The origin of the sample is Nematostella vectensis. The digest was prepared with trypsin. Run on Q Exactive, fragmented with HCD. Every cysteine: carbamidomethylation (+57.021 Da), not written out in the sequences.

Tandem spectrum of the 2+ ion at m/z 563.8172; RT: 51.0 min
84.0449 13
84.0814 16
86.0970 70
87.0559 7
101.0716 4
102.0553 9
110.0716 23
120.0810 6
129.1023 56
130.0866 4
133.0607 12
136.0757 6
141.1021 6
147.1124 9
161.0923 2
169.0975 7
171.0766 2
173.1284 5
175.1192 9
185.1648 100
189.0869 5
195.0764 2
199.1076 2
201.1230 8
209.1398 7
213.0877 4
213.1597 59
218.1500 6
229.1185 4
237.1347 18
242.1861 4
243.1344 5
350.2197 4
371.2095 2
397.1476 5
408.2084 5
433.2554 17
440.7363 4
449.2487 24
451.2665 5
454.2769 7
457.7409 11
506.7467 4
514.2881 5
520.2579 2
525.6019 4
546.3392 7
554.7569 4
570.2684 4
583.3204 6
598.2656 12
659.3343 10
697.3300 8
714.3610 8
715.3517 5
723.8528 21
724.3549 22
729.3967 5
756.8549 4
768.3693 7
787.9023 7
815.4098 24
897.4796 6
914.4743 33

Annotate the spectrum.
- 84.0449: Imm-E-H2O
- 84.0814: Imm-K-NH3
- 86.0970: Imm-L/I
- 102.0553: Imm-E
- 110.0716: Imm-H
- 129.1023: y1-H2O+
- 130.0866: y1-NH3+
- 147.1124: y1+
- 185.1648: a2+
- 201.1230: y2-NH3+
- 209.1398: internal-HV-CO
- 213.1597: b2+
- 218.1500: y2+
- 237.1347: internal-HV
- 408.2084: y7++
- 454.2769: y4+
- 457.7409: y8++
- 514.2881: y9++
- 583.3204: y5+
- 697.3300: y6-NH3+
- 714.3610: y6+
- 815.4098: y7+
- 914.4743: y8+

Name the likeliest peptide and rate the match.
VIVTMEHVAK
Confidence: high
Competing matches: -

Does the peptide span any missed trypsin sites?
Zero.